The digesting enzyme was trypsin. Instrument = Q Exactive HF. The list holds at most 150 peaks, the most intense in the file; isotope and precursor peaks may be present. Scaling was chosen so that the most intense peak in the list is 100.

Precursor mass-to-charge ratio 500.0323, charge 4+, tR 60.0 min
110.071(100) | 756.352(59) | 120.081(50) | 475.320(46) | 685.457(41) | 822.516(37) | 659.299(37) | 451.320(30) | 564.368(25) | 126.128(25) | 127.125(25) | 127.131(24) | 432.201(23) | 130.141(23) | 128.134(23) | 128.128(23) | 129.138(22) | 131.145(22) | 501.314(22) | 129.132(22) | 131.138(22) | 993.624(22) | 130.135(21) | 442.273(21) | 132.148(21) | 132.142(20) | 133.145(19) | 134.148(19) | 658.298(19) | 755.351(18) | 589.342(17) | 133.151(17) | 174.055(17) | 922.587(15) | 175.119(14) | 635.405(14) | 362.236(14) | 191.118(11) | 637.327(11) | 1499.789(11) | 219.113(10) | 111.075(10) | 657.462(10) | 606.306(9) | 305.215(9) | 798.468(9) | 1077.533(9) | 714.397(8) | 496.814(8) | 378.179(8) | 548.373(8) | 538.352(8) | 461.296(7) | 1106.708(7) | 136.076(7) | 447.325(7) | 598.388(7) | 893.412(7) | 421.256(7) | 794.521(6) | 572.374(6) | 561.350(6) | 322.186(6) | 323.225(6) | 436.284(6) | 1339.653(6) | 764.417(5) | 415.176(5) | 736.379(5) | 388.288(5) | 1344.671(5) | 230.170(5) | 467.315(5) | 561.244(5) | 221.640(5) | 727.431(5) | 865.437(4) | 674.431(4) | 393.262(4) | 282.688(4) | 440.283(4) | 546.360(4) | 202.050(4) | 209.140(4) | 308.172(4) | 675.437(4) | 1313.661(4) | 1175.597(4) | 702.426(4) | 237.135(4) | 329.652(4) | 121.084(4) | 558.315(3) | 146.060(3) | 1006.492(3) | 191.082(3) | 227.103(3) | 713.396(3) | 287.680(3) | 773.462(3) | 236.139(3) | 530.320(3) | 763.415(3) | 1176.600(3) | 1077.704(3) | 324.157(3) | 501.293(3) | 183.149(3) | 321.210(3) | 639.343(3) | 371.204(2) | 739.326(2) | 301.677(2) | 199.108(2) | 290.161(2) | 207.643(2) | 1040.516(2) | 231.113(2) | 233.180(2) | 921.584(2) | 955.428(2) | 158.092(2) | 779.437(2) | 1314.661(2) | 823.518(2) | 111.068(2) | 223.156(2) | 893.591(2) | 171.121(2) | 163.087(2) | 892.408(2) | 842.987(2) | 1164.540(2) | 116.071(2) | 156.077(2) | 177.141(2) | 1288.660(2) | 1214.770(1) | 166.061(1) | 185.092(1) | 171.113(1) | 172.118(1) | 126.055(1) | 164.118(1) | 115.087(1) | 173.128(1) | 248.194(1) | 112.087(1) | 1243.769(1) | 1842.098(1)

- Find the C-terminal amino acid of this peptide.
  That is arginine (R).

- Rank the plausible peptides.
  (tmtpro)-GLPLHVALHPPEPC(cam)R
Certainty: 99%

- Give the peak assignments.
  immonium H 110.071, b2 475.320, b4 685.457, b5 822.516, tag reporter 126.128, tag reporter 127.125, tag reporter 127.131, y3 432.201, tag reporter 130.141, tag reporter 128.134, tag reporter 128.128, tag reporter 129.138, tag reporter 131.145, tag reporter 129.132, tag reporter 131.138, tag reporter 130.135, tag reporter 132.148, tag reporter 132.142, tag reporter 133.145, tag reporter 134.148, y5 658.298, y6 755.351, tag reporter 133.151, y1 175.119, b1 362.236, immonium H 13C 111.075, a4 657.462, tag ion 305.215, b7(2+) 496.814, y6(2+) 378.179, b6(2+) 461.296, a2 447.325, int. LHVA 421.256, a5 794.521, b3 572.374, int. ALH 322.186, y3-NH3 415.176, y4 561.244, int. HVA 308.172, y10 1175.597, y5(2+) 329.652, y10 13C 1176.600, int. PPE 324.157, b6 921.584, y1-NH3 158.092, b5 13C 823.518, a6 893.591, y7 892.408, immonium R-NH3 112.087

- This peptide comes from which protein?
  Transmembrane protein 132A (Tmem132a, Q80WF4), residues 730 to 744.